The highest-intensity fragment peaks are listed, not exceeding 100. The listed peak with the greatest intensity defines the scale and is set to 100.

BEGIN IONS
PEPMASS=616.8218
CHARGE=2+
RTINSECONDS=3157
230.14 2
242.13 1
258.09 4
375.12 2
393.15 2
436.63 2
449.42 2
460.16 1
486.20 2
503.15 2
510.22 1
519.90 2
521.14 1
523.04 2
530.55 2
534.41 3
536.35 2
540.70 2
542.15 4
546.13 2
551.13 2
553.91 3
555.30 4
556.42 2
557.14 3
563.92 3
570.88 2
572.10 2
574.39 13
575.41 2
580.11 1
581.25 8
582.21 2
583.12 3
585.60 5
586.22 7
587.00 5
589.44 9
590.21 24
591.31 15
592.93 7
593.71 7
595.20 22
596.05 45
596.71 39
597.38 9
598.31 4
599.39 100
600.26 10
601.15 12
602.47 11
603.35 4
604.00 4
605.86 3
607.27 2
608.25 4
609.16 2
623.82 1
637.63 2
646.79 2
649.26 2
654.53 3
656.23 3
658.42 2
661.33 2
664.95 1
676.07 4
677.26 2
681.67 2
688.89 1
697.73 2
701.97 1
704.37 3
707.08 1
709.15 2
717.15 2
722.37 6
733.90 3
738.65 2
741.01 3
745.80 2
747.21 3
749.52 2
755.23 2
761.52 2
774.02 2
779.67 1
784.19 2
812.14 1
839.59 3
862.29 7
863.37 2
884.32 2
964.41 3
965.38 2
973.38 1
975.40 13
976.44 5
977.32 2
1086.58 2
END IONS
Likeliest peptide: (+57.02)-SLLDASEEAIK [0.40]; or another sequence or form [0.60]
Labelled peaks:
* 258.09 = b2
* 486.20 = b4
* 557.14 = b5
* 589.44 = y5
* 747.21 = y7
* 862.29 = y8
* 863.37 = y8 M+1
* 975.40 = y9
* 976.44 = y9 M+1

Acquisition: The protein sample was treated with trypsin for digestion. Fragmentation was done with CID. Fragment masses are of low resolution, good to about 0.5 m/z.